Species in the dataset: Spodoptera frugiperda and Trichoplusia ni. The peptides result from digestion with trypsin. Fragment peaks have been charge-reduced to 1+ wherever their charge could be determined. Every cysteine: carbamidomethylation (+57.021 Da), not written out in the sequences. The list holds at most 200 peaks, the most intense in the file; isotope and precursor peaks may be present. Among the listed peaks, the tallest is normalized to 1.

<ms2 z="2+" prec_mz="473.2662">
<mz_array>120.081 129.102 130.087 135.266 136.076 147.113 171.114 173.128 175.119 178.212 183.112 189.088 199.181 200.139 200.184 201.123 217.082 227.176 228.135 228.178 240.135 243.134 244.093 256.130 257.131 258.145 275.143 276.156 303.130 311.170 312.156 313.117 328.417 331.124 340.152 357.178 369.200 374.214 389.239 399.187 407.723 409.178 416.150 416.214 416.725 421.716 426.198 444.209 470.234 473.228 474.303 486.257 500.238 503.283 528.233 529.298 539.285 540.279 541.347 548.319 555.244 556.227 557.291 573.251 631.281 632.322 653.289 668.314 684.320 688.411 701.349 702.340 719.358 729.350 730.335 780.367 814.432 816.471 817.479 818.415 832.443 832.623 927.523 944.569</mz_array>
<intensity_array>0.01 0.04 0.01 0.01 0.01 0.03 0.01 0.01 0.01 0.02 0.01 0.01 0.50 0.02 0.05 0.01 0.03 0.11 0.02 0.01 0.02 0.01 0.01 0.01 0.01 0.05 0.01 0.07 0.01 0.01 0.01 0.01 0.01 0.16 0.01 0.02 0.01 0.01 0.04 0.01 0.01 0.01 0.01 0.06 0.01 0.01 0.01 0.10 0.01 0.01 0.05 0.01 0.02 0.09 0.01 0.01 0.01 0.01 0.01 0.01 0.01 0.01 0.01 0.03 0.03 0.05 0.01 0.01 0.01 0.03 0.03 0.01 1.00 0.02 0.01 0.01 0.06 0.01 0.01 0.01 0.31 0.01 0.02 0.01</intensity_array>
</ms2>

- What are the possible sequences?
  LLSENIEK, 0.99

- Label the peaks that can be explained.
  y(6) = 719.358 | a(2) = 199.181 | y(7) = 832.443 | int. SEN = 331.124 | b(2) = 227.176 | int. LSEN = 444.209 | y(4) = 503.283 | y(2) = 276.156 | y(7)-H2O = 814.432 | y(5) = 632.322 | a(2) isotope = 200.184 | y(2)-H2O = 258.145 | y(3) = 389.239 | y(1)-H2O = 129.102 | int. SE = 217.082 | y(1) = 147.113 | y(6)-H2O = 701.349 | int. ENI = 357.178 | int. NI = 228.135 | int. NI-CO = 200.139 | y(1)-NH3 = 130.087 | b(5) = 557.291 | int. LS = 201.123 | a(5) = 529.298 | int. EN = 244.093 | int. LS-CO = 173.128 | b(2) isotope = 228.178 | b(5)-H2O = 539.285 | y(7)++ = 416.725 | int. IE = 243.134 | y(4)-NH3 = 486.257 | y(7)-H2O++ = 407.723 | int. SEN-H2O = 313.117 | int. SE-CO = 189.088 | int. LS-H2O = 183.112

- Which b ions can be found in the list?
  b2 and b5.

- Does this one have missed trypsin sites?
  No site was missed.